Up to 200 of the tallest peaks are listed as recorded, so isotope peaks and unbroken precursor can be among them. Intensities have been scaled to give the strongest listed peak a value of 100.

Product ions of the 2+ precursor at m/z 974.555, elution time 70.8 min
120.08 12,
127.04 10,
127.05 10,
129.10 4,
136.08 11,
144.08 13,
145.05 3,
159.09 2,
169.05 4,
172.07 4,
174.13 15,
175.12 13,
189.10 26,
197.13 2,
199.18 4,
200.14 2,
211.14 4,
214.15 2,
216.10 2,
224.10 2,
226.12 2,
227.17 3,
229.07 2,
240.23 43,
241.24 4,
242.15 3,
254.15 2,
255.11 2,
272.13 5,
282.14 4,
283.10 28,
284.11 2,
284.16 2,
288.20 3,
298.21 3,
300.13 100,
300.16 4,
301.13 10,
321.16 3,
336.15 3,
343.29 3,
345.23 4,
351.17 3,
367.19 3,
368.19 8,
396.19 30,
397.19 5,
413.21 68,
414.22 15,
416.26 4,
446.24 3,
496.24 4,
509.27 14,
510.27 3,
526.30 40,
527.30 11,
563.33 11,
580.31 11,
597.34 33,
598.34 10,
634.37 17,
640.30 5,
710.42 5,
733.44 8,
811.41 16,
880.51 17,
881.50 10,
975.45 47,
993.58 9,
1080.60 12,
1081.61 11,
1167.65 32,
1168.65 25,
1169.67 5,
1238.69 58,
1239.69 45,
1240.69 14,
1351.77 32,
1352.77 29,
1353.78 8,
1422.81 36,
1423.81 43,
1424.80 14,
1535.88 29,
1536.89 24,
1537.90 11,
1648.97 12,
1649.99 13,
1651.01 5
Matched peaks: 175.12 (y_1 +R), 288.20 (y_2 +L), 416.26 (y_3 +Q), 563.33 (y_4 +F), 634.37 (y_5 +A), 733.44 (y_6 +V), 880.51 (y_7 +F), 993.58 (y_8 +L), 1080.60 (y_9 +S), 1167.65 (y_10 +S), 1238.69 (y_11 +A), 1351.77 (y_12 +I), 1422.81 (y_13 +A), 1535.88 (y_14 +L), 1648.97 (y_15 +L), 172.07 (b_1 +[+57.0215]-N), 300.13 (b_2 +Q), 413.21 (b_3 +L), 526.30 (b_4 +L), 597.34 (b_5 +A), 710.42 (b_6 +I), 283.10 (b_2-NH3), 396.19 (b_3-NH3), 509.27 (b_4-NH3), 580.31 (b_5-NH3), 144.08 (a_1), 272.13 (a_2), 199.18 (internal LL-CO), 214.15 (internal QL-CO), 227.17 (internal LL), 242.15 (internal QL), 298.21 (internal LLA), 446.24 (internal VAFQ), 120.08 (imm F), 284.11 (b_2-NH3 13C), 301.13 (b_2 13C), 397.19 (b_3-NH3 13C), 414.22 (b_3 13C), 510.27 (b_4-NH3 13C), 527.30 (b_4 13C), 598.34 (b_5 13C), 1081.61 (y_9 13C), 1168.65 (y_10 13C), 1239.69 (y_11 13C), 1240.69 (y_11 13C2), 1352.77 (y_12 13C), 1353.78 (y_12 13C2), 1423.81 (y_13 13C), 1424.80 (y_13 13C2), 1536.89 (y_14 13C), 1537.90 (y_14 13C2), 1649.99 (y_15 13C), 1651.01 (y_15 13C2)
Top candidate: [+57.0215]-NQLLAIASSLFVAFQLR
P(correct): 85%
Mods: carbamidomethylation on the N-terminus | Molecular formula: C90H146N24O24 | Calculated mass: 1947.0942 Da | Explained intensity: 78% | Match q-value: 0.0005 | Protein match: Propionyl-CoA carboxylase alpha chain, mitochondrial (PCCA, P05165) | Organism: Homo sapiens | Order taken from the database: none

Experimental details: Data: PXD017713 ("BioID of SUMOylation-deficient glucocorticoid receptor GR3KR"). In terms of species, the sample is from Homo sapiens. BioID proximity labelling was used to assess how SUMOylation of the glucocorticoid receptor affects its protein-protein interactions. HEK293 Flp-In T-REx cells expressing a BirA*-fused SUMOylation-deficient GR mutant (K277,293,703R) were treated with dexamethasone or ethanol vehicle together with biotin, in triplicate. Digestion was done with trypsin. The spectra come from LTQ Orbitrap Elite, and fragmentation was by HCD.